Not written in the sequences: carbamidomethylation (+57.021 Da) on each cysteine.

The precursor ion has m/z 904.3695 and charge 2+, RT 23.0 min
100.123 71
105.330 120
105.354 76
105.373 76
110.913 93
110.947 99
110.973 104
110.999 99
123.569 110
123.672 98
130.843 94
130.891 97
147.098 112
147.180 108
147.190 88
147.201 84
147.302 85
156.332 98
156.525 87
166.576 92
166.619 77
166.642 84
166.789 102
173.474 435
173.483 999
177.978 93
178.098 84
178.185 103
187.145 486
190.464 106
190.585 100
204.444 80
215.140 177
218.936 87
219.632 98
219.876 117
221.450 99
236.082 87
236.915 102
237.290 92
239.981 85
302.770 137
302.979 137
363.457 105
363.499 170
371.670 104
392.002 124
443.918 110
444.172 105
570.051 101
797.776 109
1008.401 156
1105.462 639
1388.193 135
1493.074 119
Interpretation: TIEEDDPSEDEMNQR - about even
Assignments: [(1008.40, "y8"), (1105.46, "y9"), (215.14, "b2"), (187.15, "a2")]

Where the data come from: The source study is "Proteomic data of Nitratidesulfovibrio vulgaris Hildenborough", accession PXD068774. Sample species: Nitratidesulfovibrio vulgaris str. Hildenborough. The sample: strain: Hildenborough DSM 644; material: whole cell pellet; treatment: no sulfamethoxazole; dose: 0 µM; medium: hydrogen, acetate, sulfate; time: day 31, late stationary phase; extract: tryptic digest of crude extract. Proteins were digested with trypsin. Tandem mass spectra were obtained on Orbitrap Fusion by means of HCD fragmentation.